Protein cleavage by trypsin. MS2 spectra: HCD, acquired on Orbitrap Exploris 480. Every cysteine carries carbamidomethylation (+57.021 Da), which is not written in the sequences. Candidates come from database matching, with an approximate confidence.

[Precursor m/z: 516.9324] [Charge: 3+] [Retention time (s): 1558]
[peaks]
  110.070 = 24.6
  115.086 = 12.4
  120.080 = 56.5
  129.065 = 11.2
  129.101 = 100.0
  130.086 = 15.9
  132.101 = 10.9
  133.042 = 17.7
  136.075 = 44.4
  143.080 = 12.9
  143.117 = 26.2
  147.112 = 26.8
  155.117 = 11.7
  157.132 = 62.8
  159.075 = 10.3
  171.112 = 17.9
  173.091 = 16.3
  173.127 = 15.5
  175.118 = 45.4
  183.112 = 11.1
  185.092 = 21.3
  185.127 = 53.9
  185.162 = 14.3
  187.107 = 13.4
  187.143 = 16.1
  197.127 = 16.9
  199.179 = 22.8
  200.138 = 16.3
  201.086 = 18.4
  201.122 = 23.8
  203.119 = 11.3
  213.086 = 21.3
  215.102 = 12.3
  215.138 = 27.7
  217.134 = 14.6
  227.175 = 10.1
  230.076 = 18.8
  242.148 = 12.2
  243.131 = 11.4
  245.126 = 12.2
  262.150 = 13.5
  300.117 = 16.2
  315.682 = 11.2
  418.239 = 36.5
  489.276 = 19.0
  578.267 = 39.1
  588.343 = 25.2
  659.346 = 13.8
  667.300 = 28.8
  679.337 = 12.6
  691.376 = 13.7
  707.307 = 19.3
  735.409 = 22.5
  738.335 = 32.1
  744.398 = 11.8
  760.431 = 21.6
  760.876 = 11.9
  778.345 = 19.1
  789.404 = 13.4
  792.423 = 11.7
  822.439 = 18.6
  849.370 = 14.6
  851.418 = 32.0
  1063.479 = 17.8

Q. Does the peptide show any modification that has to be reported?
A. No.

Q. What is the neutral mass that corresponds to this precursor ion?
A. Neutral mass = 3 × (m/z − 1.00728) = 1547.775 Da.

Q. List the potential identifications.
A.
1. IPFKDVAAECGVSR (99%)

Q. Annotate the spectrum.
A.
- imm F, 120.080
- y(1), 175.118
- y(5), 578.267
- y(4), 418.239
- y(6), 707.307
- y(7), 778.345
- y(10), 1063.479
- imm C(cam), 133.042
- y(2), 262.150
- y(2)-17, 245.126

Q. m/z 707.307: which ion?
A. The peak at m/z 707.307 comes from y(6), that is, the last 6 residues (ECGVSR), charge 1+.

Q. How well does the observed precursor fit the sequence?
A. Since the calculated m/z is 516.9328, the error works out to -0.8 ppm.